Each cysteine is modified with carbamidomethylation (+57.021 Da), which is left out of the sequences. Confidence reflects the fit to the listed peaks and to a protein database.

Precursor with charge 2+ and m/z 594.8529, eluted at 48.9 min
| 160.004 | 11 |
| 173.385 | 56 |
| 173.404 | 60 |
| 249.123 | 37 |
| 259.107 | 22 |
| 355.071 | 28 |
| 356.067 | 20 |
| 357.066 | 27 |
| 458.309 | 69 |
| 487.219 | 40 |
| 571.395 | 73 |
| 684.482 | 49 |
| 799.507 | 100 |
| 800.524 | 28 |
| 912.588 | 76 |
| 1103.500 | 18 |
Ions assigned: 799.507: y7, 912.588: y8, 571.395: y5, 458.309: y4, 684.482: y6, 487.219: b4-H2O, 249.123: a2, 259.107: b2-H2O
Candidate: EFLDLILAVR - firm, 99%
Calculated monoisotopic mass: 1187.6914 Da
Bond coverage: 5 of 9
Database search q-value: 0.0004
Source protein: Gamma-glutamyl phosphate reductase (proA, A0A0D8FY30)
Location: 339-348
Organism: Ferrimicrobium acidiphilum

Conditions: The sample is from Ferrimicrobium acidiphilum DSM 19497. Conditions of this sample: run type: fraction series; strain: DSM 19497; material: cells; fraction: basic reverse phase fraction 03. Proteolytic enzyme: trypsin. Peptides were fragmented with HCD and the spectra were recorded on Orbitrap Fusion.